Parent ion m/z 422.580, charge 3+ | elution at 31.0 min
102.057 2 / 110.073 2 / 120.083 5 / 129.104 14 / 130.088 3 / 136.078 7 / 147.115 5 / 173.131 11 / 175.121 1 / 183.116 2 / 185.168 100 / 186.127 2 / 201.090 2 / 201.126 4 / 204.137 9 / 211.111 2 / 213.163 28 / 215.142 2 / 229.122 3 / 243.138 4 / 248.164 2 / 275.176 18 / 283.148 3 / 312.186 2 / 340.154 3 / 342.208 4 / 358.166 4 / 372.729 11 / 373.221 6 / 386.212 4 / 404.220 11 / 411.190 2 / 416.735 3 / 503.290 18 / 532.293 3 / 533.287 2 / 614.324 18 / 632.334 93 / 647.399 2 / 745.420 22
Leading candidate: SKDFVVDKVTK
P(correct): 0.60
Alternatives: another sequence or form, 0.40
Neutral mass: 1264.718 Da
Peak labels: 120.083 = imm. F | 130.088 = y1-17 | 147.115 = y1 | 248.164 = y2

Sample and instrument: Conditions of this sample: material: bacterial cells; medium: meat simulation medium; time: exponential growth phase. Protease used: trypsin. The instrument in this experiment was Q Exactive HF-X; ions were fragmented by HCD.